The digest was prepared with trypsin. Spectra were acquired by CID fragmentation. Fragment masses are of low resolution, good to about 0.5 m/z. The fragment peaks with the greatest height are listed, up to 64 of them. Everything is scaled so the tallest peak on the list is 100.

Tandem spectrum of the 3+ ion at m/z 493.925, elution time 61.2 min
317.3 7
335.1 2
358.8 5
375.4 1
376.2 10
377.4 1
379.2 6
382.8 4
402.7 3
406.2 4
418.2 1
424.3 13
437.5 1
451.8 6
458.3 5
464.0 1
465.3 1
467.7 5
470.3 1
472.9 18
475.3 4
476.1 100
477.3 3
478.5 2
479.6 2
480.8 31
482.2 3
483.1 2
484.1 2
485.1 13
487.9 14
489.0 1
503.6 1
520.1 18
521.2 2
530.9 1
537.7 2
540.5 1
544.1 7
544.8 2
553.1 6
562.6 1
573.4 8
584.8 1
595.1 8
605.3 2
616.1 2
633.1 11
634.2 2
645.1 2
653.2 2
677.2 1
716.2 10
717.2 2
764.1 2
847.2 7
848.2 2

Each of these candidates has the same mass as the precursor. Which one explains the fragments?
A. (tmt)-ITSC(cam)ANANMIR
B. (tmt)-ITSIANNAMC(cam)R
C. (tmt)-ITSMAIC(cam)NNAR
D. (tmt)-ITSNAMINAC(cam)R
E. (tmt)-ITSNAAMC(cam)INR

Chosen: D ((tmt)-ITSNAMINAC(cam)R). b and y ions matched to peaks: 2 for A, 6 for B, 4 for C, 13 for D and 9 for E.

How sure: secure
Peak identities:
| m/z | ion |
|---|---|
| 480.8 | b7²⁺ |
| 520.1 | y4 |
| 487.9 | precursor-H2O³⁺ |
| 424.3 | b6²⁺ |
| 633.1 | y5 |
| 716.2 | b5 |
| 847.2 | b6 |
| 358.8 | b5²⁺ |
| 382.8 | y6²⁺ |
| 475.3 | y8²⁺ |
| 406.2 | y3 |
| 335.1 | y2 |
| 764.1 | y6 |
| 645.1 | b4 |
| 634.2 | y5 isotope |
| 848.2 | b6 isotope |
| 717.2 | b5 isotope |
| 521.2 | y4 isotope |